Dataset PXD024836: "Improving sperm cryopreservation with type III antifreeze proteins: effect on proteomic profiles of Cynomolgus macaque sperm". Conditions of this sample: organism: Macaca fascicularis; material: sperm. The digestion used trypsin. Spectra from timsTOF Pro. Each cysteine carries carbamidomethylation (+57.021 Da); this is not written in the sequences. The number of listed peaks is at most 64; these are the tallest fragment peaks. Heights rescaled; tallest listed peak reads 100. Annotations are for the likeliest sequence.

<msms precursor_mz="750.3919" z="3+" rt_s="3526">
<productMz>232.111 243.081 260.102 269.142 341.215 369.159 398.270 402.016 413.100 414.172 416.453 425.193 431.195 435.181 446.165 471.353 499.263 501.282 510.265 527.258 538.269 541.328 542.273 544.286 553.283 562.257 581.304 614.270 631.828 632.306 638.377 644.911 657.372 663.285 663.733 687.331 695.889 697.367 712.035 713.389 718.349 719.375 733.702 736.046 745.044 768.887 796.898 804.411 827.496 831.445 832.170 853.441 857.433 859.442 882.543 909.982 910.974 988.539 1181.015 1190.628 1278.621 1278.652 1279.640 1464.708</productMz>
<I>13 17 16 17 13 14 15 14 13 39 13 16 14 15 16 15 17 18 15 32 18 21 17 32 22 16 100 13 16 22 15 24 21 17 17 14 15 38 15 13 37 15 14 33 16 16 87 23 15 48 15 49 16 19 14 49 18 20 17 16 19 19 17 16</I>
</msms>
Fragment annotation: 232.111 a(2) | 260.102 b(2) | 398.270 internal-K(+43.01)IL | 414.172 b(3)-17 | 425.193 internal-HGMV | 527.258 b(4)-17 | 544.286 b(4) | 581.304 y(5) | 657.372 b(5) | 697.367 b(6)-17 | 796.898 y(16)(2+) | 831.445 y(7) | 853.441 y(17)(2+) | 909.982 y(18)(2+) | 1278.652 y(12)
Proposed peptide: VCK(+43.01)ILGSGISSSSVLHGMVFK (confidence 40%) or something else (confidence 60%)
Observed mass: 2248.154 Da